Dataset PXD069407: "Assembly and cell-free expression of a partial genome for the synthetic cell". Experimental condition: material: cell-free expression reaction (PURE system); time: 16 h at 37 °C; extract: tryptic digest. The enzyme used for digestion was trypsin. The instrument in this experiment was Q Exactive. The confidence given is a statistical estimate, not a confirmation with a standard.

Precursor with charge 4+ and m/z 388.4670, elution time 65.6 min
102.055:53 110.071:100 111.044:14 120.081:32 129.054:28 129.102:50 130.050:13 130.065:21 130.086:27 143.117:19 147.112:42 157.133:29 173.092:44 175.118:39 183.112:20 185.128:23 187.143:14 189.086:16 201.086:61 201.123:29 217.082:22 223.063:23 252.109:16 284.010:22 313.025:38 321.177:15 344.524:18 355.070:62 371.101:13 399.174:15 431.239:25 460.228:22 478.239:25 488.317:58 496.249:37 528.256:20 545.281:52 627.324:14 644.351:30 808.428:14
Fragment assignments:
102.055	imm(E)
110.071	imm(H)
120.081	imm(F)
129.102	y1-H2O
130.086	y1-NH3
147.112	y1
183.112	b2-NH3
399.174	NHF internal
431.239	y3
478.239	b5-NH3
528.256	y4-NH3
545.281	y4
627.324	y5-NH3
644.351	y5
808.428	b8
Leading candidate: KAHGTIAEVVNHFK
Chance of being right: 90%
Modifications: none
Molecular formula: C70H111N21O19
Theoretical neutral mass: 1549.8365 Da
Share of listed intensity explained: 43%
Precursor neutral mass: 1549.839 Da
Residues whose order the peaks leave open: K1-E8, H12-F13